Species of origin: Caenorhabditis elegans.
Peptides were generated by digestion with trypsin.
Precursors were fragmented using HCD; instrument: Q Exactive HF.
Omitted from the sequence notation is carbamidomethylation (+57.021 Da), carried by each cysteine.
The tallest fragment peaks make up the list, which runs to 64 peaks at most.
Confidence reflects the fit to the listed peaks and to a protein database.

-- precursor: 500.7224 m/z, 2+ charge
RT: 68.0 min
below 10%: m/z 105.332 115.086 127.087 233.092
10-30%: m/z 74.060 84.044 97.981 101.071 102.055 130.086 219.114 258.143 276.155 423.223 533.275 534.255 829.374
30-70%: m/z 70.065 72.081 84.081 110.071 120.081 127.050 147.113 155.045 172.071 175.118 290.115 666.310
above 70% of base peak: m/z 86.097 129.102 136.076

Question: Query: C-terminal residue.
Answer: Lysine (K).

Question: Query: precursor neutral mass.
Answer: Taking the proton mass 1.00728 off the m/z and then multiplying by 2 gives 999.430 Da.

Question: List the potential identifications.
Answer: GNYDQFEK (firm)

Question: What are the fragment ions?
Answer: {"147.113": "y1", "276.155": "y2", "423.223": "y3", "666.310": "y5", "829.374": "y6", "172.071": "b2", "129.102": "y1-H2O", "130.086": "y1-NH3", "258.143": "y2-H2O", "533.275": "y4-H2O", "534.255": "y4-NH3", "155.045": "b2-NH3", "84.044": "Imm-E-H2O", "84.081": "Imm-K-NH3", "101.071": "Imm-Q", "102.055": "Imm-E", "120.081": "Imm-F", "136.076": "Imm-Y"}

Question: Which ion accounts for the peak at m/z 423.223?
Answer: m/z 423.223 represents y3, namely the last 3 residues (FEK), charge 1+.